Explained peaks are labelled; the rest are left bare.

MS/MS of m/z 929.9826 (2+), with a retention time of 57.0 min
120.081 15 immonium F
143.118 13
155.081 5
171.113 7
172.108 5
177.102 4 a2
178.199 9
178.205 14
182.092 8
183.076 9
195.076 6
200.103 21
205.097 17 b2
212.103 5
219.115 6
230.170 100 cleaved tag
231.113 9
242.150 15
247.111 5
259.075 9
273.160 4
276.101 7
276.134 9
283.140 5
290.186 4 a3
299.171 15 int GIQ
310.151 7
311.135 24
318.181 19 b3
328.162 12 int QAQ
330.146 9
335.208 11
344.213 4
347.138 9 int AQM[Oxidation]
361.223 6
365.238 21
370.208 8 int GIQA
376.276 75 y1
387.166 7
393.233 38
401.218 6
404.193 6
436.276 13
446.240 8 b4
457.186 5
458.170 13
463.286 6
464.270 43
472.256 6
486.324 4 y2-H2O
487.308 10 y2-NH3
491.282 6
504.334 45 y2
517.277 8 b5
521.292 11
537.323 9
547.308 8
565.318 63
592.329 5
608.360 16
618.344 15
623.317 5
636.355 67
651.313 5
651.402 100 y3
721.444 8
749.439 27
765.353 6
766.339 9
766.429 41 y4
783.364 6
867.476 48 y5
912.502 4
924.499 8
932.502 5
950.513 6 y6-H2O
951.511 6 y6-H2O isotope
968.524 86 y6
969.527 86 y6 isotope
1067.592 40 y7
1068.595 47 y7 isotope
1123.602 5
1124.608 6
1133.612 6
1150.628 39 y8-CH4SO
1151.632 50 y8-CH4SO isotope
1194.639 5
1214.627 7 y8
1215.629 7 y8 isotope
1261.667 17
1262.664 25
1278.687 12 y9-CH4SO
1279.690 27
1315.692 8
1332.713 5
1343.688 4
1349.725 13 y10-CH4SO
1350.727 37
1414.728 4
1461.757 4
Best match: FGIQAQM[Oxidation]VTTDFQK[TMT6plex]
Reliability: almost certain, 99%
Mods: oxidation on M7 and a TMT 6/10/11-plex tag on K14
Chemical formula: C80[13C]4H132N19[15N]O25S
Calculated mass: 1857.9498 Da
Error: +0.5 ppm
Species: Mus musculus
Measured neutral mass: 1857.951 Da

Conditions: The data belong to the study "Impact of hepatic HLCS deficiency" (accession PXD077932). The sample was obtained from Mus musculus. The sample: run type: fraction series; material: liver; genotype: Hlcs floxed; time: 24 h fasted; tmt mix: eGFP-injected control and iCre-injected Hlcs liver knockout; fraction: 13. Proteolytic enzyme: trypsin. Instrument: Orbitrap Fusion Lumos (fragmentation by HCD).